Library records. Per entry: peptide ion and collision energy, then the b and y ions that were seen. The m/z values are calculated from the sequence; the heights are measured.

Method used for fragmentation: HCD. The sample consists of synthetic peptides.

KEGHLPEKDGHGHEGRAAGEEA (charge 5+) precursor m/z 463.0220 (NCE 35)
219.10	2	y2
226.62	12	b4(2+)
258.14	3	b2
283.16	8	b5(2+)
315.17	3	b3
331.68	3	b6(2+)
396.21	4	b7(2+)
452.23	100	b4
474.90	7	b13(3+)
517.77	11	b9(2+)
517.91	4	b14(3+)
547.24	6	y6
565.31	49	b5
612.63	19	b17(3+)
614.81	7	b11(2+)
636.31	8	b18(3+)
639.28	2	y13(2+)
643.32	17	b12(2+)
655.32	11	b19(3+)
698.34	43	b20(3+)
703.34	6	y7
791.40	4	b7
918.45	3	b17(2+)

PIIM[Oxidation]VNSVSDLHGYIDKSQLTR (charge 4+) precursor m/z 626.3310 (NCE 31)
175.12	35	y1
211.14	93	b2
302.67	14	y5(2+)
324.23	25	b3
389.25	21	y3
477.60	45	y12(3+)
544.95	19	y14(3+)
590.82	47	y10(2+)
604.34	41	y5
645.00	31	y17(3+)
659.35	74	y11(2+)
678.02	24	y18(3+)
690.35	21	b13(2+)
715.89	34	y12(2+)
764.73	42	y20(3+)
773.40	51	y13(2+)
816.92	100	y14(2+)
866.45	51	y15(2+)
909.97	30	y16(2+)
966.99	63	y17(2+)
1016.53	40	y18(2+)
1180.63	21	y10

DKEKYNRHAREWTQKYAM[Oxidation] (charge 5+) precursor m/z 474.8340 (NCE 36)
166.05	100	y1
237.09	37	y2
244.13	24	b2
312.16	3	b7(3+)
332.67	4	b5(2+)
357.85	3	b8(3+)
373.17	22	b3
400.15	11	y3
433.56	5	b10(3+)
467.74	10	b7(2+)
476.58	22	b11(3+)
479.56	7	y11(3+)
501.27	22	b4
528.25	67	y4
536.27	21	b8(2+)
538.60	15	b12(3+)
569.61	4	y13(3+)
572.29	47	b13(3+)
614.97	25	b14(3+)
623.97	10	y14(3+)
649.84	5	b10(2+)
656.31	10	y5
657.67	12	b15(3+)
714.36	10	b11(2+)
921.95	6	b14(2+)

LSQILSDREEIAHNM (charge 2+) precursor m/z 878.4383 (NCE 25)
264.10	14	y2
329.18	7	b3
401.16	51	y3
442.27	8	b4
472.20	33	y4
555.35	6	b5
585.28	16	y5
714.35	13	y12(2+)
746.89	70	b13(2+)
778.38	11	y13(2+)
803.91	100	b14(2+)
821.90	7	y14(2+)
999.47	7	y8
1042.55	7	b9
1114.49	7	y9
1171.60	18	b10
1201.53	12	y10
1284.68	33	b11
1314.61	12	y11
1355.72	53	b12